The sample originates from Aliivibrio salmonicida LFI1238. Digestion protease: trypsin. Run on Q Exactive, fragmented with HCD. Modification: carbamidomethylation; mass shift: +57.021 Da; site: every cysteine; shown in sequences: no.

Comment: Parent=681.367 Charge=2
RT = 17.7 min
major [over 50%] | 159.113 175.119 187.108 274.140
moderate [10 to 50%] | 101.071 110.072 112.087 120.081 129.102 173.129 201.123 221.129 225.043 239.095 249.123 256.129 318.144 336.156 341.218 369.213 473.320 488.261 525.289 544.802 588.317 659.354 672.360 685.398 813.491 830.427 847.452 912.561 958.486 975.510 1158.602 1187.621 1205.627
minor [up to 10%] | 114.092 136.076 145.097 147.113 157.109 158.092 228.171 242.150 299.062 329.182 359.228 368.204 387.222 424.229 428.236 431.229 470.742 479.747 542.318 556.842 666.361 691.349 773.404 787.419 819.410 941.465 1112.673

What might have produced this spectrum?
#1 SVSIQGTFPNRR - confident, 99%

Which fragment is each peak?
101.07: imm Q
112.09: imm R-NH3
120.08: imm F
157.11: y1-H2O
158.09: y1-NH3
159.11: a2
173.13: int. SI-CO
175.12: y1
187.11: b2
201.12: int. SI
242.15: int. IQ
256.13: b3-H2O
274.14: b3
329.18: int. SIQ
359.23: a4
368.20: int. PNR
369.21: b4-H2O
387.22: b4
424.23: y7²⁺
428.24: y3-NH3
479.75: y8-NH3²⁺
488.26: y8²⁺
525.29: y4-NH3
542.32: y4
544.80: y9²⁺
588.32: y10²⁺
672.36: parent-H2O²⁺
773.40: y6-NH3
830.43: y7-NH3
847.45: y7
958.49: y8-NH3
975.51: y8
1158.60: y10-NH3
1187.62: b11
Another precursor seems to contribute: TFSIVKPDAVKR, 2+, precursor 680.90. Ions: b2 249.12, b3 336.16, y4 473.32, y6 685.40, y7 813.49, y8 912.56, y10 1112.67